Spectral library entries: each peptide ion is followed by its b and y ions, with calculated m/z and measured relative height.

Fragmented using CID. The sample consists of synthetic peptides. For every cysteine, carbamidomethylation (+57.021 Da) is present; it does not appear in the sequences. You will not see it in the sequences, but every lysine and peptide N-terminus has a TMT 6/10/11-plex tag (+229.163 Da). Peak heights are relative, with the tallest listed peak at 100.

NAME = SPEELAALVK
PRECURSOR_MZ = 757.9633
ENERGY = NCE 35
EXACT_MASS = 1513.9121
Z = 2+
#mass|I(rel)|Annotation
317.202|44|b1
376.276|65|y1
414.255|4|b2
475.344|36|y2
486.818|2|y7++
543.298|27|b3
588.428|37|y3
599.866|5|y9++
659.465|43|y4
672.340|49|b4
730.502|51|y5
785.424|29|b5
843.586|37|y6
856.461|36|b6
927.498|40|b7
972.629|27|y7
1040.583|41|b8
1101.672|3|y8
1139.651|45|b9
1198.724|100|y9
$$$$

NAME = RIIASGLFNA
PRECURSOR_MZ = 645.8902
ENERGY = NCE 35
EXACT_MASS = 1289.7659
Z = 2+
#mass|I(rel)|Annotation
204.098|1|y2
351.166|2|y3
386.271|2|b1
414.269|3|b6++
470.811|15|b7++
499.355|2|b2
544.345|31|b8++
601.366|100|b9++
608.304|3|y6
612.439|4|b3
679.341|1|y7
683.477|4|b4
770.509|3|b5
827.530|3|b6
940.614|14|b7
1087.682|9|b8
$$$$

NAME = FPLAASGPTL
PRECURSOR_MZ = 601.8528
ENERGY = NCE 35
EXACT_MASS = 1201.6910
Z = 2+
#mass|I(rel)|Annotation
233.150|3|y2
330.202|32|y3
377.239|20|b1
387.224|21|y4
474.256|75|y5
545.293|55|y6
587.375|24|b3
616.330|8|y7
658.413|28|b4
729.414|100|y8
816.482|43|b6
826.467|20|y9
873.503|59|b7
$$$$

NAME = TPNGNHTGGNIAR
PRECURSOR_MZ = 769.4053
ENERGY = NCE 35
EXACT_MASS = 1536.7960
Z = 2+
#mass|I(rel)|Annotation
246.156|2|y2
331.218|50|b1
359.240|2|y3
413.220|1|y8++
425.722|2|b6++
473.283|2|y4
504.757|1|b8++
530.305|6|y5
542.314|7|b3
555.774|4|y11++
587.326|19|y6
590.289|24|b10++
599.335|3|b4
604.300|55|y12++
646.831|18|b11++
682.349|13|b12++
688.374|17|y7
713.378|15|b5
825.433|17|y8
850.437|14|b6
939.476|5|y9
951.485|7|b7
996.497|9|y10
1008.506|3|b8
1065.527|1|b9
1110.540|4|y11
1179.570|2|b10
1207.593|100|y12
1292.654|5|b11
1363.692|9|b12
$$$$

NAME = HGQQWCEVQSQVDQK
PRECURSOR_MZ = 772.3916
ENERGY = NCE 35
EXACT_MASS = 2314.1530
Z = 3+
#mass|I(rel)|Annotation
276.658|2|b3++
310.184|3|y3++
340.688|3|b4++
367.229|7|b1
376.276|41|y1
423.748|3|y5++
433.727|7|b5++
467.264|8|y6++
504.334|30|y2
513.742|16|b6++
531.293|8|y7++
552.309|5|b3
578.264|56|b7++
580.827|8|y8++
619.361|89|y3
627.798|57|b8++
645.349|7|y9++
680.368|18|b4
691.827|89|b9++
718.430|80|y4
725.364|8|y10++
735.343|44|b10++
799.373|66|b11++
818.404|7|y11++
846.488|23|y5
848.907|100|b12++
866.447|15|b5
882.433|5|y12++
906.420|38|b13++
933.520|46|y6
946.462|3|y13++
970.450|39|b14++
974.973|7|y14++
1026.478|7|b6
1061.579|20|y7
1155.520|8|b7
1160.647|3|y8
1254.589|13|b8
1382.647|7|b9
$$$$

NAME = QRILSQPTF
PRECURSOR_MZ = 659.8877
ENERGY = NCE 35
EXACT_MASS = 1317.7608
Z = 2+
#mass|I(rel)|Annotation
267.134|6|y2
358.229|2|b1
364.187|20|y3
370.753|1|b4++
414.269|6|b5++
478.298|31|b6++
481.277|3|y8++
492.245|3|y4
514.330|7|b2
526.824|17|b7++
577.348|47|b8++
579.277|6|y5
627.414|100|b3
692.361|1|y6
740.498|7|b4
805.445|1|y7
827.530|6|b5
955.589|44|b6
961.547|4|y8
$$$$

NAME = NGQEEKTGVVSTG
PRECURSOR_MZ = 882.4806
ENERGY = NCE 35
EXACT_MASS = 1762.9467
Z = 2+
#mass|I(rel)|Annotation
344.213|1|b1
401.235|5|b2
529.293|7|b3
572.822|5|b6++
620.325|1|y7
623.346|3|b7++
651.856|28|b8++
658.336|12|b4
682.367|4|y11++
701.391|64|b9++
710.878|14|y12++
750.925|100|b10++
787.378|18|b5
794.441|53|b11++
844.965|15|b12++
977.583|18|y8
1106.625|16|y9
1144.636|4|b6
1235.668|4|y10
1245.684|2|b7
1401.774|6|b9
1420.748|7|y12
$$$$

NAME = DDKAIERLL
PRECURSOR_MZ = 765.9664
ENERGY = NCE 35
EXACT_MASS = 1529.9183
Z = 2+
#mass|I(rel)|Annotation
345.197|27|b1
401.287|13|y3
444.763|1|b4++
460.224|41|b2
501.305|7|b5++
530.330|4|y4
536.358|100|y7++
565.827|10|b6++
593.871|100|y8++
643.414|24|y5
643.877|71|b7++
700.419|92|b8++
714.451|10|y6
817.482|3|b3
888.519|8|b4
1001.603|5|b5
1071.709|43|y7
1130.646|15|b6
1186.736|27|y8
$$$$

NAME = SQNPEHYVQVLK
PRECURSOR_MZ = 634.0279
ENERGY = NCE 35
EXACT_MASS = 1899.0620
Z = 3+
#mass|I(rel)|Annotation
358.747|2|y4++
376.276|33|y1
445.261|1|b2
461.733|89|b6++
489.360|62|y2
543.264|100|b7++
558.342|16|y7++
559.304|13|b3
588.428|35|y3
592.799|80|b8++
622.864|10|y8++
656.828|86|b9++
671.390|6|y9++
706.362|75|b10++
716.487|54|y4
728.411|2|y10++
762.904|21|b11++
785.399|27|b5
815.555|36|y5
922.458|9|b6
978.619|12|y6
1115.677|1|y7
1184.590|1|b8
$$$$

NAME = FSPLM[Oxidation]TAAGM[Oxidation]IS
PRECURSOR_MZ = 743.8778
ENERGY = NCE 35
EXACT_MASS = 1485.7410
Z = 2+
#mass|I(rel)|Annotation
377.239|9|b1
423.191|12|y4
464.271|15|b2
494.228|15|y5
561.323|100|b3
565.265|6|y6
666.313|9|y7
674.407|9|b4
813.348|6|y8
821.443|12|b5
922.491|9|b6
993.528|33|b7
1023.485|9|y10
1064.565|45|b8
1110.517|6|y11
1121.586|6|b9
1268.622|6|b10
$$$$